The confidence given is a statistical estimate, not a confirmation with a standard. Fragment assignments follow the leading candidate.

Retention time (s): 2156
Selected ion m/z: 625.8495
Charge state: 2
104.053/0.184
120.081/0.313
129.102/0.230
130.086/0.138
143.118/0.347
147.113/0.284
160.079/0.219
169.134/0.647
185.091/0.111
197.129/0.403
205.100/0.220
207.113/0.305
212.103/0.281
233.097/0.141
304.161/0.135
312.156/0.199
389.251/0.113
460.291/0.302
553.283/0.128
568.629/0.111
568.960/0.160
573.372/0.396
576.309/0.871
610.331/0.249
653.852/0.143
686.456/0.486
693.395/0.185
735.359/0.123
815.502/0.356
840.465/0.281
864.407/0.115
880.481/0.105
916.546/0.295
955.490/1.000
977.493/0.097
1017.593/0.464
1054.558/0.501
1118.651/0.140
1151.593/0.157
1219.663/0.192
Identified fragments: 147.113 [y1], 693.395 [y6], 840.465 [y7], 955.490 [y8], 1054.558 [y9], 576.309 [y10++], 197.129 [b2], 129.102 [y1-H2O], 130.086 [y1-NH3], 169.134 [a2], 312.156 [internal-PVD], 120.081 [Imm-F]
Top hit: VPVDFFNTAIK
Probability: 0.90
Modifications: none | Elemental formula: C60H91N13O16 | Explained intensity: 45% | Cleavages seen: 6 of 10 | Measured neutral mass: 1249.684 Da | Order taken from the database: F6-I10

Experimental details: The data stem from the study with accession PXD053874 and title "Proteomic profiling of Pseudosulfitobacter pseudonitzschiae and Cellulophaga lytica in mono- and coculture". Species in the dataset: Cellulophaga lytica and Pseudosulfitobacter pseudonitzschiae. The sample: material: cells from agar colonies; medium: RMAR agar (1.2% agar). Peptides were produced with trypsin as the protease. MS instrument: Orbitrap Exploris 480 | fragmentation: HCD.